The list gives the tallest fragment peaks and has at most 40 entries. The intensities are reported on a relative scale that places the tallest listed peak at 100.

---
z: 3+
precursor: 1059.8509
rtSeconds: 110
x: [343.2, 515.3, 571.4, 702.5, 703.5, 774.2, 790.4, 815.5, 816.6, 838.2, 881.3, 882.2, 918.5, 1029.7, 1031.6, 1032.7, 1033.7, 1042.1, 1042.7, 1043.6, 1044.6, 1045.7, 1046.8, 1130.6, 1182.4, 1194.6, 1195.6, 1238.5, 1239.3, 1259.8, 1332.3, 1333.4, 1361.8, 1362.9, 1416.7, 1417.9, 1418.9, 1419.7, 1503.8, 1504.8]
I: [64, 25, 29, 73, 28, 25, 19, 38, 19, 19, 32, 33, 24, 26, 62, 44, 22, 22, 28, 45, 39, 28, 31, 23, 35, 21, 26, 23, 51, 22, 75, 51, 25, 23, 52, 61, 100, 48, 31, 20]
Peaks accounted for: {"y3 +PVK": 343.2, "y5 +DI": 571.4, "y6 +M": 702.5, "y7 +I": 815.5, "y9 +DL": 1043.6, "y13^2": 774.2, "y15^2 +GA": 838.2, "y22^2": 1130.6, "y23^2 +Q": 1194.6, "y25^2 +FQ": 1332.3, "b6": 515.3, "b8 +FQ": 790.4, "b9 +Q": 918.5, "b10 +L": 1031.6, "b15": 1416.7, "b16 +S": 1503.8, "b24^2": 1182.4, "b25^2 +I": 1238.5, "b27^2 +MD": 1361.8, "y16^2 or b19-H2O^2": 881.3, "y6 13C": 703.5, "b10 13C": 1032.7, "b16 13C": 1504.8}
Candidate sequences:
1. SAADAVFQQLGGGDVSGAM[Oxidation]QDIDLIMDIPVK (90%)
Mods: oxidation on M19; Intensity explained: 57%; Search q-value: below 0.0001; Order not shown by the fragments: S1-V6, F7-Q8, G11-V15, G17-A18, M19-I22, D23-L24, P29-K31

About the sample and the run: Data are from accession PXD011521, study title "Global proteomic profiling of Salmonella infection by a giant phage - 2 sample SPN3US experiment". Digest: trypsin. Spectra were acquired on LTQ Orbitrap Velos. MS2 resolution: low (0.5 m/z tolerance).